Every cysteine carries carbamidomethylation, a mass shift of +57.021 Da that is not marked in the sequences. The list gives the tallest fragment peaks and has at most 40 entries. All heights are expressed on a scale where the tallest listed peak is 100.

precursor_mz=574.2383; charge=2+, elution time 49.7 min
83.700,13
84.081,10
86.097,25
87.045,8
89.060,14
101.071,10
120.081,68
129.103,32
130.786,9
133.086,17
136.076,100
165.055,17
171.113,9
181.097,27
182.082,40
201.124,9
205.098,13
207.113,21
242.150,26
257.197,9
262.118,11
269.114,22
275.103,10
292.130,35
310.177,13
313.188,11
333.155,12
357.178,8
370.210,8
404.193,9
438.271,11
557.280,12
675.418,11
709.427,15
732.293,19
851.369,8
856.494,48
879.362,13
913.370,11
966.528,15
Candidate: FSSSHEGFSY (0.90)
PTMs: none
Elemental formula: C52H66N12O18
Precursor error: +0.2 ppm
Share of listed intensity explained: 43%
Bond coverage: 4 of 9
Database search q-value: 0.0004
Protein match: ETS translocation variant 5 (ETV5, P41161)
Location: 318-327
Taxon: Homo sapiens
Neutral mass: 1146.462 Da
Explained peaks:
136.08: imm Y
120.08: imm F
182.08: y1
292.13: int GFS
269.11: y2
207.11: a2
732.29: b7
879.36: b8
913.37: y8
851.37: a8

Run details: The sample is from Homo sapiens. The samples were not digested with a protease. The data come from Q Exactive HF.